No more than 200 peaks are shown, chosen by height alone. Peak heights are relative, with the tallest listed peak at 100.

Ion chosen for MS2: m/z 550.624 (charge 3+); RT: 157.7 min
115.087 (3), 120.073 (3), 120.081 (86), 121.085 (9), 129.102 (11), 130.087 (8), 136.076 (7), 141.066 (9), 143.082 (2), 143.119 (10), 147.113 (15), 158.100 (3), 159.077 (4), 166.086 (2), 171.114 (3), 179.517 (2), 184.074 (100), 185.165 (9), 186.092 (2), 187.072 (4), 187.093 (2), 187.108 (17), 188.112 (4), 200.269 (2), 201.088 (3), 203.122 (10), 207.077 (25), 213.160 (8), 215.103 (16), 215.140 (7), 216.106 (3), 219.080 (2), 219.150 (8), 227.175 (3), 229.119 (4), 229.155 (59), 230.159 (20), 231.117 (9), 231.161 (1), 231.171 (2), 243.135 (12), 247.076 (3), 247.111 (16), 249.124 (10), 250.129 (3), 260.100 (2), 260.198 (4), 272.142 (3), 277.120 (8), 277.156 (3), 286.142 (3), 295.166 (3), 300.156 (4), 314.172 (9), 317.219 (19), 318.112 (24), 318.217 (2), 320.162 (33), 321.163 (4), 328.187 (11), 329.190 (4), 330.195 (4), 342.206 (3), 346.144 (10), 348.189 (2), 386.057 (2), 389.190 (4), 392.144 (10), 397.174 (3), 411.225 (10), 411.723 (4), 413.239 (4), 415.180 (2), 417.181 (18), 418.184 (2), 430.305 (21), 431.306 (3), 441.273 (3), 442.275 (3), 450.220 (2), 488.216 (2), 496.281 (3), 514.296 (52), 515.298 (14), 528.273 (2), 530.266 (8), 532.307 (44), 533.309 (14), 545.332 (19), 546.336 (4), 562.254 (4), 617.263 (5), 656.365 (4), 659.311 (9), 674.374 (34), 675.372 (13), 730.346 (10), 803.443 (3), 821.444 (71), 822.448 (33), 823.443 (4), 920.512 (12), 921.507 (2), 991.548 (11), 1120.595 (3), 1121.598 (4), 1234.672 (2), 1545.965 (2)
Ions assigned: 147.113 y_1, 260.198 y_2, 317.219 y_3, 430.305 y_4, 545.332 y_5, 674.374 y_6, 821.444 y_7, 411.225 y_7(2+), 920.512 y_8, 991.548 y_9, 496.281 y_9(2+), 1120.595 y_10, 187.072 b_2, 318.112 b_3, 417.181 b_4, 530.266 b_5, 659.311 b_6, 730.346 b_7, 129.102 y_1-18, 130.087 y_1-17, 656.365 y_6-18, 159.077 a_2, 389.190 a_4, 286.142 int DLG, 300.156 int EAV, 314.172 int IEA, 342.206 int VIE, 346.144 int DMV, 392.144 int FED, 413.239 int VIEA, 415.180 int EDLG, 120.081 immonium F, 121.085 immonium F+i, 411.723 y_7(2+)+i, 418.184 b_4+i, 431.306 y_4+i, 546.336 y_5+i, 675.372 y_6+i, 822.448 y_7+i, 1121.598 y_10+i
Matches:
* ADMVIEAVFEDLGIK (very strong, 99%)
PTMs: none | Intensity explained: 45% | Cleavages seen: 13 of 14 | Precursor neutral mass: 1648.850 Da | Residues the ladder does not order: A1-D2

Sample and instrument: Taxonomy: Nematostella vectensis. Experimental condition: material: whole polyps (3 females pooled); strain: North Carolina population; treatment: control (20 °C, normal conditions). Proteins were proteolysed with trypsin. The peptide ions were fragmented by HCD; the mass spectrometer was Q Exactive.